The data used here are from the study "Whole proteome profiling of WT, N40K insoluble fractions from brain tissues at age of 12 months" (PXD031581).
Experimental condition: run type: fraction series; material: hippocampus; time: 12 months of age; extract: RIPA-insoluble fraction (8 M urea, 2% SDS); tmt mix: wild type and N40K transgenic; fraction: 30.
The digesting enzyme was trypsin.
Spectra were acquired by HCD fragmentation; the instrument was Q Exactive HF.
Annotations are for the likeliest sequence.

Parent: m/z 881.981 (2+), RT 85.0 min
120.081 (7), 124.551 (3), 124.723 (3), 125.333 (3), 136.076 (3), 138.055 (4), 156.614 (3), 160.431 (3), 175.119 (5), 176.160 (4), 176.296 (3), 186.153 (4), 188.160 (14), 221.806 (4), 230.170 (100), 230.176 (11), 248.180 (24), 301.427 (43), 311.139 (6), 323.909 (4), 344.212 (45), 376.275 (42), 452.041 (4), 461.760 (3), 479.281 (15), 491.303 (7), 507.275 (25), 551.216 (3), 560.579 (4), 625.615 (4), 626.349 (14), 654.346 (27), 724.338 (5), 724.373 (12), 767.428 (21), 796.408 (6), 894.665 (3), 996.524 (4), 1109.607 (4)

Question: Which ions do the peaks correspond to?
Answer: 120.081 F immonium, 136.076 Y immonium, 230.170 cleaved tag, 311.139 internal YF, 344.212 b1, 376.275 y1, 479.281 a2, 491.303 y2, 507.275 b2, 626.349 a3, 654.346 b3, 767.428 b4, 796.408 y5, 996.524 y7, 1109.607 y8

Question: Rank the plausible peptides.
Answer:
* [+229.1629]-NYFLLSSSMDK[+229.1629] (prob. 0.99)

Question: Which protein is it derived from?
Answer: WD repeat-containing protein 44 (Wdr44, Q6NVE8), residues 620 to 630.